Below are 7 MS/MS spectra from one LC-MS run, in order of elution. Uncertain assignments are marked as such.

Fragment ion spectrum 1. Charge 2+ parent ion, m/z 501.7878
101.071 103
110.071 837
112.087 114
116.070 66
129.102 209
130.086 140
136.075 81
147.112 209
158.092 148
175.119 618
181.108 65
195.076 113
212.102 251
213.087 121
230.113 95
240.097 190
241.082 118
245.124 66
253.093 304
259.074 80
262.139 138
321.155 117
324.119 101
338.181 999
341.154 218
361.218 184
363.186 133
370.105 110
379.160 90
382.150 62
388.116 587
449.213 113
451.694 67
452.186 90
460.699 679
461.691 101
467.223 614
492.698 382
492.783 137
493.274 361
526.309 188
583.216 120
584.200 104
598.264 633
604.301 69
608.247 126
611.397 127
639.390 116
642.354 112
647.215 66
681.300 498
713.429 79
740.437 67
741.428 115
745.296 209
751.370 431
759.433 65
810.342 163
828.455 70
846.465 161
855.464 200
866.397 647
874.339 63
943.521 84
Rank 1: RSEIVGVSR
Estimated probability: 0.75
Not ruled out: n/a
Assignments:
mz,ion
112.087,imm R-17
158.092,y1-17
175.119,y1
245.124,y2-17
361.218,y3
492.783,precursor-18^2
493.274,precursor-17^2
642.354,b6
713.429,a7
741.428,b7
759.433,y7
828.455,b8
846.465,y8

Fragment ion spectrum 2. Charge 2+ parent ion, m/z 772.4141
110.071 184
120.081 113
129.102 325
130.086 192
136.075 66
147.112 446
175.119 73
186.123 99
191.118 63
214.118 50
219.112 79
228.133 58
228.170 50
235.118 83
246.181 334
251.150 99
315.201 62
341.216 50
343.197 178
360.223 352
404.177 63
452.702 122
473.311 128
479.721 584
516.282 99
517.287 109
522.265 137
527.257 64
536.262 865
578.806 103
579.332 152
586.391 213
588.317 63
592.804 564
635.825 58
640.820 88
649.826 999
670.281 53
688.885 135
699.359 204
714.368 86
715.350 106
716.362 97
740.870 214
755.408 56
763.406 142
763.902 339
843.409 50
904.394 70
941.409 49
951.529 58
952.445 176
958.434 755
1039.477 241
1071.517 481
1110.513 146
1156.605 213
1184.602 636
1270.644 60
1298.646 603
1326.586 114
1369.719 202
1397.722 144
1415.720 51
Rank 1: H[Oxidation]LREYQDLLNVK
Estimated probability: 0.30
Not ruled out: n/a
Assignments:
mz,ion
110.071,imm H
129.102,y1-18
130.086,y1-17
136.075,imm Y
147.112,y1
186.123,internal NV-28
214.118,internal NV
228.133,internal LN
228.170,y2-18
246.181,y2
341.216,internal LLN
343.197,y3-17
360.223,y3
473.311,y4
479.721,b7^2
527.257,b8-18^2
536.262,b8^2
586.391,y5
592.804,b9^2
640.820,b10-18^2
649.826,b10^2
699.359,b11^2
715.350,b5
763.406,precursor-18^2
763.902,precursor-17^2
843.409,b6
941.409,b7-17
958.434,b7
1071.517,b8
1156.605,a9
1184.602,b9
1270.644,a10
1298.646,b10
1369.719,a11
1397.722,b11

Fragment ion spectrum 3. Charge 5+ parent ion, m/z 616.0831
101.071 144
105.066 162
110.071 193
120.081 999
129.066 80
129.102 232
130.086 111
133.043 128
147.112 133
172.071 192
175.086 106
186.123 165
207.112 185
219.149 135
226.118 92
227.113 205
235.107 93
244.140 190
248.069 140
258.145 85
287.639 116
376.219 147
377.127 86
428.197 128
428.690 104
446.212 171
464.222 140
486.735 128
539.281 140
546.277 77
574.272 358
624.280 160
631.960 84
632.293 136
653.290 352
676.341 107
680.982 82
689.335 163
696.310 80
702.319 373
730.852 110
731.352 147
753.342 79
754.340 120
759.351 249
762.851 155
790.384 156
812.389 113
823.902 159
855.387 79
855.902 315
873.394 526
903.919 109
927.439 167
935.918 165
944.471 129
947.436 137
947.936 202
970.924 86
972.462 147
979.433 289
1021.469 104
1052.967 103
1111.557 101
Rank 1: SRW[Oxidation]QQGNVFSC[Carbamidomethyl]SVM[Oxidation]HEALHNHYTQK
Estimated probability: 0.90
Not ruled out: n/a
Matched intensity: 83% | Order not fixed by the main ion series: S1-R2, Q5-G6, H15-E16, A17-L18, T23-Q24
Assignments:
mz,ion
101.071,imm Q
110.071,imm H
120.081,imm F
129.102,y1-18
130.086,y1-17
133.043,imm C(cam)
147.112,y1
172.071,internal GN
207.112,internal FS-28
226.118,y5^3
227.113,b2-17
235.107,internal FS
244.140,b2
248.069,internal SC[Carbamidomethyl]
258.145,y2-17
287.639,b4^2
376.219,y3
428.690,b7-17^2
446.212,b3
464.222,y7^2
486.735,b8^2
539.281,y4
546.277,a4
574.272,b4
624.280,y15^3
653.290,y16^3
676.341,y5
689.335,y11^2
730.852,y12-64^2
731.352,a6
754.340,y12-17^2
759.351,b6
762.851,y12^2
790.384,y6
812.389,y13^2
823.902,y14-64^2
855.387,b7-18
855.902,y14^2
873.394,b7
903.919,y15-64^2
927.439,y7
935.918,y15^2
944.471,a8
947.436,y16-64^2
947.936,y16-64^2+i
970.924,y16-17^2
972.462,b8
979.433,y16^2
1052.967,y17^2
1111.557,y9

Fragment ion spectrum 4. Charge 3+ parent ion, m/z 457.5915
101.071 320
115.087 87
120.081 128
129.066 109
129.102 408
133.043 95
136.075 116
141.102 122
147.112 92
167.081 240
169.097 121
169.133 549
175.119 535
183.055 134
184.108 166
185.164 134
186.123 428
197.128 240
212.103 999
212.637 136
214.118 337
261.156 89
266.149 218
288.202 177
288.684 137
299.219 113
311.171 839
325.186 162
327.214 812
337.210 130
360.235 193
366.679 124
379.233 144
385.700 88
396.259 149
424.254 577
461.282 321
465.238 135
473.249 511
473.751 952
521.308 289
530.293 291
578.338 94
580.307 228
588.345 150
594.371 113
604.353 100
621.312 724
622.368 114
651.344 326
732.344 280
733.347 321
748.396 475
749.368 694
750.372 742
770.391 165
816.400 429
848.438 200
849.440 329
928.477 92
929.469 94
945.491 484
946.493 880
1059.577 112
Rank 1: RAVPPTPAYELR via the M+1 peak
Estimated probability: 0.99
Not ruled out: n/a
Matched intensity: 30% | Order not fixed by the main ion series: R1-V3, Y9-E10
Assignments:
mz,ion
136.075,imm Y
175.119,y1
212.637,b4^2
288.202,y2
299.219,a3
327.214,b3
465.238,y8-17^2
473.751,y8^2
580.307,y4
594.371,a6
604.353,b6-18
622.368,b6
651.344,y5
748.396,y6
849.440,y7
928.477,y8-18
929.469,y8-17
946.493,y8

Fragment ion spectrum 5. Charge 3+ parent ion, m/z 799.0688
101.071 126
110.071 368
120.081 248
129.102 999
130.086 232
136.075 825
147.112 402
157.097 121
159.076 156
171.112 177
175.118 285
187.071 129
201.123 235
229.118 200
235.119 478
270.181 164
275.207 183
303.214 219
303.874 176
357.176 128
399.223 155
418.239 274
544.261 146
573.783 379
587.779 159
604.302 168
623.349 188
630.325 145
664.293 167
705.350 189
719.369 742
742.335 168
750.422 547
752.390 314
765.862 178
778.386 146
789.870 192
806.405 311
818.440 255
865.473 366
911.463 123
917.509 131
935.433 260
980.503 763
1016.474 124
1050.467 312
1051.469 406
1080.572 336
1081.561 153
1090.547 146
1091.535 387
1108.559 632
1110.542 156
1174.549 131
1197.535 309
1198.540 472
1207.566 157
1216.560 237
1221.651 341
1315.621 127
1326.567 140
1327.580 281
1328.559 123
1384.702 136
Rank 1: KLGQSLDC[Carbamidomethyl]NAEVYVVPW[Dioxidation]EKK
Estimated probability: 0.40
Not ruled out: n/a
Assignments:
mz,ion
101.071,imm Q
129.102,y1-18
130.086,y1-17
136.075,imm Y
147.112,y1
275.207,y2
544.261,b10^2
604.302,y4-18
719.369,y5
818.440,y6
917.509,y7
1016.474,b9
1080.572,y8
1198.540,b11-18
1216.560,b11
1315.621,b12

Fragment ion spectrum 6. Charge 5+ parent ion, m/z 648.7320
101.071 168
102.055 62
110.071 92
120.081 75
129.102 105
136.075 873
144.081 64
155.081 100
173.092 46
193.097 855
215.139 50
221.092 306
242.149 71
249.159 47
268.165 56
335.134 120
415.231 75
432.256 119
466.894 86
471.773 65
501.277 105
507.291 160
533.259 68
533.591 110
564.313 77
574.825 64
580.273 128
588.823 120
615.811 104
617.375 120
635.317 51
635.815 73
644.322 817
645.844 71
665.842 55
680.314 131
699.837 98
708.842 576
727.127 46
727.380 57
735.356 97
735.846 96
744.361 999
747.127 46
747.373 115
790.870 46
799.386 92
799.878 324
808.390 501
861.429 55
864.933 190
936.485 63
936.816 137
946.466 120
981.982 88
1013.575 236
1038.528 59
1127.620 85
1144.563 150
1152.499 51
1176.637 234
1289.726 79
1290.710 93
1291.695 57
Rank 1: GYNPGLLVHPDLAYLQAEGGGDRQLGDREK via the M+1 peak
Estimated probability: 0.99
Not ruled out: n/a
Matched intensity: 77% | Order not fixed by the main ion series: G1-Y2, G5-H9, P10-D11, G20-D22, R23-D27, R28-K30
Assignments:
mz,ion
101.071,imm Q
102.055,imm E
110.071,imm H
129.102,y1-18
136.075,imm Y
155.081,internal PG
193.097,a2
221.092,b2
242.149,internal LQ
268.165,internal PGL
335.134,b3
415.231,y3-17
432.256,y3
501.277,y8^2
615.811,y11^2
617.375,internal PGLLVH
635.317,y12-18^2
635.815,y12-17^2
644.322,y12^2
665.842,b13-17^2
699.837,y13-18^2
708.842,y13^2
735.356,y14-18^2
735.846,y14-17^2
744.361,y14^2
747.373,b14-17^2
799.386,y15-18^2
799.878,y15-17^2
808.390,y15^2
864.933,y16^2
936.485,y26^3
936.816,y26^3+i
946.466,y17^2
981.982,y18^2
1038.528,y19^2
1144.563,y21^2

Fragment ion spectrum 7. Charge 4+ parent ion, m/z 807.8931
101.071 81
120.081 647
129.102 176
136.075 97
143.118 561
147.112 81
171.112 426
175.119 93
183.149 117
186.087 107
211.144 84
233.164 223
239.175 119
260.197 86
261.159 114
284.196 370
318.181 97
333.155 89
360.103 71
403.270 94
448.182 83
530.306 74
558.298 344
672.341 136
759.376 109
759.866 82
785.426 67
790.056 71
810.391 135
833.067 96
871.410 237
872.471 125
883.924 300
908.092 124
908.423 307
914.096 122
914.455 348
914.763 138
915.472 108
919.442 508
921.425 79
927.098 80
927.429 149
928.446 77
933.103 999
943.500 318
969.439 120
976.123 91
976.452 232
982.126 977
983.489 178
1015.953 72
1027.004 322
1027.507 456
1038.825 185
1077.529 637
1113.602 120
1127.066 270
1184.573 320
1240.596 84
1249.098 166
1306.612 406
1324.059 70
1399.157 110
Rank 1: IGIFGQDEDVTSKAFTGREFDELNPSAQR via the M+1 peak
Estimated probability: 0.95
Not ruled out: n/a
Matched intensity: 74% | Order not fixed by the main ion series: A14-F15, R18-E22, P25-Q28
Assignments:
mz,ion
101.071,imm Q
120.081,imm F
143.118,a2
171.112,b2
175.119,y1
186.087,internal GQ
233.164,internal IF-28
261.159,internal IF
284.196,b3
318.181,internal GIF
333.155,internal FGQ
360.103,internal DED
448.182,internal FGQD
558.298,y5
672.341,y6
759.866,y13^2
785.426,y7
790.056,y21^3
810.391,y14^2
833.067,y22^3
871.410,y23^3
883.924,b17^2
914.096,y24^3
919.442,y16^2
933.103,y25^3
982.126,y26^3
983.489,y17^2
1027.004,y18^2
1027.507,y18^2+i
1038.825,y28^3
1077.529,y19^2
1127.066,y20^2
1184.573,y21^2
1240.596,y22-17^2
1249.098,y22^2
1306.612,y23^2
1399.157,y25^2

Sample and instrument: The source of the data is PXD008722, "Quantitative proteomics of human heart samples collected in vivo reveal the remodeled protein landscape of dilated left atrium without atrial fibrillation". The specimen is from Homo sapiens. Sample details: material: right atrium biopsy; clinical group: mitral valve regurgitation; fraction: 11. The peptides come from proteins digested with trypsin. Which instrument and fragmentation? Q Exactive and HCD.